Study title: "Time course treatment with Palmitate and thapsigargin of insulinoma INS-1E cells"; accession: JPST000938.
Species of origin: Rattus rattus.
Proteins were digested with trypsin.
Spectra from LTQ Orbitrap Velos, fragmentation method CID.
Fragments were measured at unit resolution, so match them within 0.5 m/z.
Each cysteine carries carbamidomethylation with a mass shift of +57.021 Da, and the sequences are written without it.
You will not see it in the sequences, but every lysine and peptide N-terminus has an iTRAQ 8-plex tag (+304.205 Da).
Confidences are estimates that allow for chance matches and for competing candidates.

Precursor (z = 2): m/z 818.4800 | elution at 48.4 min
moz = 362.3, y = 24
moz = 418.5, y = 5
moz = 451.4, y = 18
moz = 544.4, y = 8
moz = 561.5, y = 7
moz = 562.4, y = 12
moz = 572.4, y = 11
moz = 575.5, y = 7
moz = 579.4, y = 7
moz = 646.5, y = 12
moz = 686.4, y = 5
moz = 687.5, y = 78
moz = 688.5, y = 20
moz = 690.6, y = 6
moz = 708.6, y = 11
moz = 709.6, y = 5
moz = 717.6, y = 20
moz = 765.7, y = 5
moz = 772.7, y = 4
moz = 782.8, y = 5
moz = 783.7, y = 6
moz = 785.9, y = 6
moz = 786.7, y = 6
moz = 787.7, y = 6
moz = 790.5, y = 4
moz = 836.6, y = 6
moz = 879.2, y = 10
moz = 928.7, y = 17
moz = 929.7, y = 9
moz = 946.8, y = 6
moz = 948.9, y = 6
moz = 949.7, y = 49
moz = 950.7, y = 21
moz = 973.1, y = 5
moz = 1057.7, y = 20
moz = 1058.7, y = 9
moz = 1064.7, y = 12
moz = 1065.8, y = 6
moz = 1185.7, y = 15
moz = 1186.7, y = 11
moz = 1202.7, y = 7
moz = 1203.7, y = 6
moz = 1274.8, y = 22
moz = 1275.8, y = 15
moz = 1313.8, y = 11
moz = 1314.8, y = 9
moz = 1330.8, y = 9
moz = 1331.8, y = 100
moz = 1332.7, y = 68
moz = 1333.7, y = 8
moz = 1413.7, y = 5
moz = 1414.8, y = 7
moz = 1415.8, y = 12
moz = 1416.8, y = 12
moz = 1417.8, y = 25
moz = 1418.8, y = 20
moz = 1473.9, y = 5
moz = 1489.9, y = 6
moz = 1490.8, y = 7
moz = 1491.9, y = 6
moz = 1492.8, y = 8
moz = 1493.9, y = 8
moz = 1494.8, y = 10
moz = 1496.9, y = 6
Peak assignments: y1+ 451.4 | y2+ 579.4 | y3+ 708.6 | y4+ 836.6 | y5+ 949.7 | y6+ 1064.7 | y8+ 1274.8 | b1+ 362.3 | b3+ 572.4 | b4+ 687.5 | b6+ 928.7 | b7+ 1057.7 | b8+ 1185.7 | y2-H2O+ 561.5 | y2-NH3+ 562.4 | y3-H2O+ 690.6 | a3+ 544.4 | b4+ 13C 688.5 | y3+ 13C 709.6 | b6+ 13C 929.7 | y5+ 13C 950.7 | b7+ 13C 1058.7 | y6+ 13C 1065.8 | b8+ 13C 1186.7 | y8+ 13C 1275.8
What it could be: {"GPLDLQEQK": "very high, 99%"}
Calculated mass: 1634.9453 Da
Share of listed intensity explained: 47%
Bond coverage: 7 of 8
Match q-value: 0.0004
Protein match: Cullin-7 (Cul7, D3ZEF4)
Neutral mass: 1634.945 Da